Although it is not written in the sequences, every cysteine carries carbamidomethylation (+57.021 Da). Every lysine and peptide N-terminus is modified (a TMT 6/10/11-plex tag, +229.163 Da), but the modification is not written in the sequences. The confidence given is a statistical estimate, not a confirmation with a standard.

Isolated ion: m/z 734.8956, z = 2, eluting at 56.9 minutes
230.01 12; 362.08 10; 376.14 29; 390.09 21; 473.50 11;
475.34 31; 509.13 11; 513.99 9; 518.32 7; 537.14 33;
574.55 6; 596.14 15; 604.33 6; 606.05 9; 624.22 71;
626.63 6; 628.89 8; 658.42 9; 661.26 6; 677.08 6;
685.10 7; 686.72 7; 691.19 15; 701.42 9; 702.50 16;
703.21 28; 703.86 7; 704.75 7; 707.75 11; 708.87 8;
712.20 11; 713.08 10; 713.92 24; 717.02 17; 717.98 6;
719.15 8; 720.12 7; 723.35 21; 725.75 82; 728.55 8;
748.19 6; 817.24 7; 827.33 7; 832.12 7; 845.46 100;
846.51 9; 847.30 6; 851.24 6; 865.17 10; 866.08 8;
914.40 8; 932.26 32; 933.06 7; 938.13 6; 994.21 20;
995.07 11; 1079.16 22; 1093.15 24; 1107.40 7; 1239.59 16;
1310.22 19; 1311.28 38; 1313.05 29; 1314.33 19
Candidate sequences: {"CFSPGSEVK": "99%"}
Formula: C59[13C]8H107N13[15N]2O19S
Calculated mass: 1467.7797 Da
Precursor mass error: -2.1 ppm
Explained intensity: 57%
Bonds covered: 8 of 8
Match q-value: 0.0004
Protein: Galectin-2 (Lgals2, Q9CQW5)
Neutral mass: 1467.777 Da
Annotation:
y1+: 376.14
y2+: 475.34
y3+: 604.33
y4+: 691.19
y5+: 748.19
y6+: 845.46
y7+: 932.26
b1+: 390.09
b2+: 537.14
b3+: 624.22
b6+: 865.17
b7+: 994.21
b8+: 1093.15
y6-H2O+: 827.33
y7-H2O+: 914.40
b3-H2O+: 606.05
b4-H2O+: 703.21
a1+: 362.08
a2+: 509.13
a3+: 596.14
parent-H2O++: 725.75
y6+ iso1: 846.51
y7+ iso1: 933.06
b7+ iso1: 995.07

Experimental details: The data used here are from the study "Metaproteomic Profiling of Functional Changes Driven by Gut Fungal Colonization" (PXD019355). The analysed material came from Mus musculus. Jejunal tissue lysed by bead-beating, trypsin digested, TMT 6-plex labelled, C18 nanoLC 120 min gradient, Orbitrap Fusion Lumos with MS2 and MS3 (SPS) acquisition. Cleaved with trypsin. The mass spectrometer used was Orbitrap Fusion Lumos, with CID as the fragmentation method. Fragment m/z values are accurate only to about 0.5.